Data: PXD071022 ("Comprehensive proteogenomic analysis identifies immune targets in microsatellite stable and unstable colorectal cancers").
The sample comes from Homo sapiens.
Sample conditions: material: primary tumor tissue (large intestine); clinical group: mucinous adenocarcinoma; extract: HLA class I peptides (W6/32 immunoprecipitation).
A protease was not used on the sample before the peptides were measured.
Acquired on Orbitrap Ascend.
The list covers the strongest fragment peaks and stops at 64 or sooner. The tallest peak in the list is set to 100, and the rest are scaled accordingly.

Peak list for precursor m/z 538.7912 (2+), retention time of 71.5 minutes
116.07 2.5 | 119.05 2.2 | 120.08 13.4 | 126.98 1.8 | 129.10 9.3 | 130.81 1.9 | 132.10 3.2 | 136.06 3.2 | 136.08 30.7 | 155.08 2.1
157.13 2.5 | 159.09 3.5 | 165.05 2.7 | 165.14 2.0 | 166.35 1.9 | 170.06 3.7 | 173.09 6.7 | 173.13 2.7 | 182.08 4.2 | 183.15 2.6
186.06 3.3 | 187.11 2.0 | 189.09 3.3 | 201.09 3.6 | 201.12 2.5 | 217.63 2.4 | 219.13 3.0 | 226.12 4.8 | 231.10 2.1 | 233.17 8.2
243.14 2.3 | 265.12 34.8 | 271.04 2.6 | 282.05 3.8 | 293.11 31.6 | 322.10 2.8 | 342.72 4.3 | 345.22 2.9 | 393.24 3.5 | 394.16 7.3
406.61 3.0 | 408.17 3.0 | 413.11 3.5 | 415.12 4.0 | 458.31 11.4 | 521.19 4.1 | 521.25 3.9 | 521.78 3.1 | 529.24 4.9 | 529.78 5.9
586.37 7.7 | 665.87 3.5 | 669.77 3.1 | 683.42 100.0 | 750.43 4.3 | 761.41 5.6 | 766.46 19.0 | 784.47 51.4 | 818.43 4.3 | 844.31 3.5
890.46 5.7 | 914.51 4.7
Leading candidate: YETPQGLRI
Match confidence: 99%
Molecular formula: C48H77N13O15 | Calculated mass: 1075.5662 Da | Explained intensity: 63% | Bond coverage: 5 of 8 | Observed mass: 1075.568 Da | Stretches of unproven order: Y1-E2, G6-R8
Assigned peaks: 683.42 y6; 784.47 y7; 265.12 a2; 293.11 b2; 136.08 immonium Y; 766.46 y7-H2O; 458.31 y4; 586.37 y5; 394.16 b3; 529.78 prec-H2O++; 226.12 internal-PQ; 132.10 y1; 231.10 internal-ET